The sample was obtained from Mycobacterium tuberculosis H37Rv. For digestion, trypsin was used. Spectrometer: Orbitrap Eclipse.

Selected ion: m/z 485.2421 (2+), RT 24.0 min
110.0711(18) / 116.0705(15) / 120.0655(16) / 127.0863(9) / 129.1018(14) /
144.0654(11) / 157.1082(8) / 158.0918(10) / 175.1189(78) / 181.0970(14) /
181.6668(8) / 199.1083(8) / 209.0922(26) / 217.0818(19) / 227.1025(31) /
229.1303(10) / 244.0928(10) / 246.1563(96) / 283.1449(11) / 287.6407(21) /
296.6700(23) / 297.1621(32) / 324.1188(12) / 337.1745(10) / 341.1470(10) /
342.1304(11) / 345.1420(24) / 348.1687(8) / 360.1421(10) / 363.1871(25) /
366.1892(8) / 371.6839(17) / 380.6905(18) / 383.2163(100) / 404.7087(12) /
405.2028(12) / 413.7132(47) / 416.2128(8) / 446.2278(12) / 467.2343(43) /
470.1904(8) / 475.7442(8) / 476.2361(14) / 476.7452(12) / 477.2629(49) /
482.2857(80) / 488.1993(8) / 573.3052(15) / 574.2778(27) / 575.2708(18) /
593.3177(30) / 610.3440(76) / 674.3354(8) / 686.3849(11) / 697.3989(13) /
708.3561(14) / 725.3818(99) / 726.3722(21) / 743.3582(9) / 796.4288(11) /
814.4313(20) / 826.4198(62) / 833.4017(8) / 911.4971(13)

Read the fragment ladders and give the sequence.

Given a precursor m/z of 485.2421 and a charge of 2+, the neutral mass equals 968.470 Da.

y ladder, read from the C-terminal end, beginning with water plus a proton (19.018):
y1 175.1189: +156.1011 = R
y2 246.1563: +71.0374 = A
y3 383.2163: +137.0600 = H
y4 482.2857: +99.0694 = V
y5 610.3440: +128.0583 = Q
y7 826.4198: +216.0758 = a gap (could be D + T, or E + S, in either order)
From the final y ion to the whole peptide (MH+): 143.06 = T with the terminal +42.01

Starting from a proton (1.007), the b series reads from the N-terminus:
b1 144.0654: +143.0581 = T with the terminal +42.01
b3 360.1421: +216.0767 = a gap (could be D + T, or E + S, in either order)
b4 488.1993: +128.0572 = Q

So far the sequence reads [Acetyl]-T[gap 216.0767]QVHAR, with masses in place of the unread parts.

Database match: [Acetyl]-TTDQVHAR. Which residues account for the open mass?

Gap 216.0767 -> TD (216.075)
Total: 968.468 Da calculated, 968.470 Da from the precursor.

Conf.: 99%
Marked peaks:
imm(H): 110.0711
a1: 116.0705
b1: 144.0654
y1-18: 157.1082
y1-17: 158.0918
y1: 175.1189
TD internal: 217.0818
b2-18: 227.1025
y2-17: 229.1303
DQ internal: 244.0928
y2: 246.1563
y5-17(2+): 297.1621
b3-18: 342.1304
TDQ internal: 345.1420
b3: 360.1421
y6(2+): 363.1871
y3-17: 366.1892
y3: 383.2163
y7-18(2+): 404.7087
y7-17(2+): 405.2028
y7(2+): 413.7132
b4-18: 470.1904
precursor-18(2+): 476.2361
y4: 482.2857
b4: 488.1993
y5-17: 593.3177
y5: 610.3440
y7: 826.4198